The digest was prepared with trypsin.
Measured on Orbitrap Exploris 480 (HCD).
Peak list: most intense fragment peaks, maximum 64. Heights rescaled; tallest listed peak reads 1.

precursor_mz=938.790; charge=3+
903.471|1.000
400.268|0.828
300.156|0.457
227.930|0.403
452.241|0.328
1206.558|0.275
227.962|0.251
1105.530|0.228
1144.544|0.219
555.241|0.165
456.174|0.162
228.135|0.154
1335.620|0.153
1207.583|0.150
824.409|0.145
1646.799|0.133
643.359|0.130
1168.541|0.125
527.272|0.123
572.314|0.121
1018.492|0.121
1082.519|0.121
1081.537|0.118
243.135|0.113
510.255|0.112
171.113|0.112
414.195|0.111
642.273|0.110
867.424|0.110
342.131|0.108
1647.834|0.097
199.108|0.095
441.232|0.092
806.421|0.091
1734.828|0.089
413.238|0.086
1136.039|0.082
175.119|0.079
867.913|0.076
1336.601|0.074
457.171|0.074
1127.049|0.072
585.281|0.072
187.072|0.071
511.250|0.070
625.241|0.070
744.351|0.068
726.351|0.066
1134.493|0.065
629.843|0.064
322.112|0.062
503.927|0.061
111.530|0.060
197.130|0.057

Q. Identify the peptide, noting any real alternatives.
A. IGELNPEDNVSPTLETSDPYAGDPKR
Match probability: 0.99

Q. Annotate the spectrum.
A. 903.47 [y8]; 400.27 [y3]; 300.16 [b3]; 452.24 [y8++]; 1206.56 [y11]; 1105.53 [y10]; 1144.54 [y21++]; 555.24 [internal-PEDNV]; 456.17 [internal-NPED]; 228.14 [internal-LN]; 1335.62 [y12]; 1646.80 [y15]; 643.36 [y6]; 1168.54 [b11]; 527.27 [b5]; 572.31 [y5]; 1018.49 [y9]; 1081.54 [b10]; 243.14 [internal-EL]; 510.26 [b5-NH3]; 171.11 [b2]; 642.27 [internal-PEDNVS]; 867.42 [y16++]; 342.13 [internal-PED]; 199.11 [internal-PT]; 441.23 [internal-PTLE]; 806.42 [y7]; 413.24 [b4]; 1136.04 [y21-NH3++]; 175.12 [y1]; 187.07 [internal-GE]

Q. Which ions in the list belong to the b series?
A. b2, b3, b4, b5, b10 and b11.

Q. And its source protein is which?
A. Sulfite oxidase, mitochondrial (SUOX, A0A0P6JCY0, Heterocephalus glaber), residues 157 to 182 (other genes whose proteins hold it: 1).